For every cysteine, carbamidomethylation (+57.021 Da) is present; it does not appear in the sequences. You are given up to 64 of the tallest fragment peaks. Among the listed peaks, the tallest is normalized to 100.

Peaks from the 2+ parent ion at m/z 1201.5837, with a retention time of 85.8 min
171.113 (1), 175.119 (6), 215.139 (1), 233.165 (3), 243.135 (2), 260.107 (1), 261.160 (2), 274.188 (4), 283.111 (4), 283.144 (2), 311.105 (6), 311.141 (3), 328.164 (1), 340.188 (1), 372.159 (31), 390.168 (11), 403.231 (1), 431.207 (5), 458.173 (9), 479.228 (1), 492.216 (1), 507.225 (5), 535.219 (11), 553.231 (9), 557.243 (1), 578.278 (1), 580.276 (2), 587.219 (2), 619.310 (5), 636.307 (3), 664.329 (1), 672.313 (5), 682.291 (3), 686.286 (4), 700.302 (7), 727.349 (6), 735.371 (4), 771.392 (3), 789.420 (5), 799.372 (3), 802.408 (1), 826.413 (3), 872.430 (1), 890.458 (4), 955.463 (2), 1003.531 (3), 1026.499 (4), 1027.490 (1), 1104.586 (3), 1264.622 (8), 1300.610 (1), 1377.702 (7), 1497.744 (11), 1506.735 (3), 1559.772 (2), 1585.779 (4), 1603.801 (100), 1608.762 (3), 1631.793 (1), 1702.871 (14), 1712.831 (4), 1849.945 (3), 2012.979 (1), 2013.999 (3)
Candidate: EIM(+15.99)YFVPELCTLTGLSEEVR
Match confidence: near certain, 99%
Monoisotopic mass: 2401.1545 Da | Precursor mass error: -0.7 ppm | Share of listed intensity explained: 79% | Protein match: Piwi (DPMN_150059, A0A9D4J1P3) | Neutral mass: 2401.153 Da | Stretches of unproven order: E1-I2, G14-L15, S16-E17
Ions assigned: 175.119: y1+ +R | 274.188: y2+ +V | 403.231: y3+ +E | 619.310: y5+ +SE | 789.420: y7+ +GL | 890.458: y8+ +T | 1003.531: y9+ +L | 1104.586: y10+ +T | 1264.622: y11+ +C | 1377.702: y12+ +L | 1506.735: y13+ +E | 1603.801: y14+ +P | 802.408: y14++ | 1702.871: y15+ +V | 1849.945: y16+ +F | 2012.979: y17+ +Y | 243.135: b2+ +EI | 390.168: b3+ +M(+15.99) | 553.231: b4+ +Y | 700.302: b5+ +F | 799.372: b6+ +V | 771.392: y7-H2O+ | 1585.779: y14-H2O+ | 372.159: b3-H2O+ | 535.219: b4-H2O+ | 636.307: b5-CH4SO+ | 682.291: b5-H2O+ | 735.371: b6-CH4SO+ | 215.139: a2+ | 171.113: int. GL | 283.111: int. M(+15.99)Y-CO | 283.144: int. YF-CO | 311.105: int. M(+15.99)Y | 311.141: int. YF | 340.188: int. PEL | 458.173: int. M(+15.99)YF | 557.243: int. M(+15.99)YFV | 2013.999: y17+ 13C

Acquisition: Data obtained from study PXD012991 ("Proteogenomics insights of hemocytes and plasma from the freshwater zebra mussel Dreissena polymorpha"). This sample is of Dreissena polymorpha origin. Cleaved with trypsin. Note that the instrument was Q Exactive.